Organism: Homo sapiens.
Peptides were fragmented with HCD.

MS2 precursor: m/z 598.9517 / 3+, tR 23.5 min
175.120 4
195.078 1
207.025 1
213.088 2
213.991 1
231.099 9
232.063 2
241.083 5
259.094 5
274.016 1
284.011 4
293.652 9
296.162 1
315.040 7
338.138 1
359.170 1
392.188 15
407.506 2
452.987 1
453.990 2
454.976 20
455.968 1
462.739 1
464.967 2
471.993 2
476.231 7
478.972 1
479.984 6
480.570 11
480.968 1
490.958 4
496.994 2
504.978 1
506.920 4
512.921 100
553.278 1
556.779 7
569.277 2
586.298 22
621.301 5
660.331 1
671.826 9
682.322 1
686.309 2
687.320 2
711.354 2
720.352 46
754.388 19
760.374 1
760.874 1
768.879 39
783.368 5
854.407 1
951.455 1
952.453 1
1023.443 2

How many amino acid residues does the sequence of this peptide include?
Residue count: 16.

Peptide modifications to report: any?
Modifications to report: none.

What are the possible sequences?
EEPPTESRDPAPGQER - 0.99

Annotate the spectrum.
{"y1": 175.120, "int(DP)": 213.088, "a2": 231.099, "b2-H2O": 241.083, "b2": 259.094, "y5++": 293.652, "int(PPT)": 296.162, "b3-H2O": 338.138, "int(SRD)": 359.170, "y13+++": 480.570, "y14+++": 512.921, "y10++": 556.779, "y5-NH3": 569.277, "y5": 586.298, "y11++": 621.301, "y12++": 671.826, "y13-H2O++": 711.354, "y13++": 720.352, "y7": 754.388, "y14++": 768.879, "b9-H2O": 1023.443}